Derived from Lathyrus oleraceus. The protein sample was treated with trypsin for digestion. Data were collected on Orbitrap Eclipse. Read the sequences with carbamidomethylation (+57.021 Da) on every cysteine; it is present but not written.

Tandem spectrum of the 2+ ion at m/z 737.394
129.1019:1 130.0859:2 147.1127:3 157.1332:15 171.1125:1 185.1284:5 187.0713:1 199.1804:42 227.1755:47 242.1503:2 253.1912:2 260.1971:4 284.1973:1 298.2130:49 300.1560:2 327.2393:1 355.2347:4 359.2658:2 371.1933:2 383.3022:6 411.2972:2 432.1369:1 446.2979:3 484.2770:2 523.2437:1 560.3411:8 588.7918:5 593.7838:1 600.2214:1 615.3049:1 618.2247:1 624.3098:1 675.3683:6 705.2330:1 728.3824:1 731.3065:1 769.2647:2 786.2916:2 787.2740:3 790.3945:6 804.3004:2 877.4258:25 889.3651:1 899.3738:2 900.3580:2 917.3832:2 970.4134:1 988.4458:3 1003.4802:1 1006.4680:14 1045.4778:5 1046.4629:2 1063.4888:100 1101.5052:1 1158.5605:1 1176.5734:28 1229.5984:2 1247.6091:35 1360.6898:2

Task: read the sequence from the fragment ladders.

Precursor (2+) at m/z 737.394: neutral mass 1472.773 Da.

The y-ion series, read from the C-terminus, with a start of 19.018 (water plus a proton):
y1 147.1127: +128.0949 = K
y2 260.1971: +113.0844 = L/I
y3 359.2658: +99.0687 = V
y4 446.2979: +87.0321 = S
y5 560.3411: +114.0432 = N
y6 675.3683: +115.0272 = D
y7 790.3945: +115.0262 = D
y8 877.4258: +87.0313 = S
y9 1006.4680: +129.0422 = E
y10 1063.4888: +57.0208 = G
y11 1176.5734: +113.0846 = L/I
y12 1247.6091: +71.0357 = A
y13 1360.6898: +113.0807 = L/I
From: last y ion; to: whole peptide (MH+); difference: 113.09 = L/I

b series, read from the N-terminus, starting from a proton (1.007):
b2 227.1755: +226.1682 = maybe L/I + L/I
b3 298.2130: +71.0375 = A
b4 411.2972: +113.0842 = L/I

Peptide: ILAIGESDDNSVIK | calculated mass: 1472.772 Da. Caveat: nothing in these steps tells L from I.

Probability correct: 0.99
Annotation: y1 +K at 147.11; y2 +I at 260.20; y3 +V at 359.27; y4 +S at 446.30; y5 +N at 560.34; y6 +D at 675.37; y7 +D at 790.39; y8 +S at 877.43; y9 +E at 1006.47; y10 +G at 1063.49; y11 +I at 1176.57; y11^2 at 588.79; y12 +A at 1247.61; y12^2 at 624.31; y13 +L at 1360.69; b2 +IL at 227.18; b3 +A at 298.21; b4 +I at 411.30; y1-H2O at 129.10; y1-NH3 at 130.09; y10-H2O at 1045.48; y10-NH3 at 1046.46; y10-H2O^2 at 523.24; y11-H2O at 1158.56; y12-H2O at 1229.60; y12-H2O^2 at 615.30; a2 at 199.18; a4 at 383.30; precursor-H2O^2 at 728.38; int(LA-CO) at 157.13; int(IG) at 171.11; int(LA) at 185.13; int(GE) at 187.07; int(AIG) at 242.15; int(IGE) at 300.16; int(LAIG) at 355.23; int(AIGE) at 371.19; int(SDDN) at 432.14